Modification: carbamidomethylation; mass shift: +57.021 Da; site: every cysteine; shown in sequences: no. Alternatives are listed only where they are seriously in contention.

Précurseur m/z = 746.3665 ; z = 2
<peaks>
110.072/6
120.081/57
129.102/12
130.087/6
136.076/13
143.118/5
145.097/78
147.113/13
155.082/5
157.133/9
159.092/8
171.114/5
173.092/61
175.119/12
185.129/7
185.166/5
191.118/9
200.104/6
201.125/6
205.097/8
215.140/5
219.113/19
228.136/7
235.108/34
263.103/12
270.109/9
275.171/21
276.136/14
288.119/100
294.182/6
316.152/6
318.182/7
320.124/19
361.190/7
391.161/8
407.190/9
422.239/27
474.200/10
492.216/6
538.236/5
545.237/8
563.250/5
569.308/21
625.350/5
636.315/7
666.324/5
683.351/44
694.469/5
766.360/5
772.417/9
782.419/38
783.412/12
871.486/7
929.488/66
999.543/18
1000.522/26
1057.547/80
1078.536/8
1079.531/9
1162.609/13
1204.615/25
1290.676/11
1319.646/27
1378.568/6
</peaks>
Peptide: TADFGAFVNFFGAK
Conf.: 99%
Mods: none
Molecular formula: C72H98N16O19
Precursor mass error: -0.6 ppm
Intensity explained: 79%
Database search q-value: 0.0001
Peaks accounted for: 288.12 [b3] | 1057.55 [y10] | 145.10 [a2] | 929.49 [y8] | 173.09 [b2] | 120.08 [immonium F] | 683.35 [y6] | 782.42 [y7] | 235.11 [int(DF-CO)] | 1319.65 [y12] | 422.24 [y4] | 1000.52 [y9] | 1204.62 [y11] | 569.31 [y5] | 275.17 [y3] | 320.12 [int(DFG)] | 219.11 [int(AF)] | 276.14 [int(FGA)] | 147.11 [y1] | 263.10 [int(DF)] | 129.10 [y1-H2O] | 474.20 [b5-H2O] | 191.12 [int(AF-CO)] | 270.11 [b3-H2O] | 205.10 [int(FG)] | 391.16 [int(ADFG)] | 545.24 [b6-H2O] | 318.18 [int(AFV)] | 361.19 [int(FVN)] | 201.13 [y2-NH3] | 130.09 [y1-NH3] | 563.25 [b6] | 155.08 [b2-H2O] | 666.32 [y6-NH3]

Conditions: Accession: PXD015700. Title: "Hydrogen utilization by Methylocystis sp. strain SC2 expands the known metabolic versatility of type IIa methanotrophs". Taxon: Methylocystis hydrogenophila. Sample details: strain: SC2; material: cells. Protease used: trypsin. Mass spectrometer used: Q Exactive.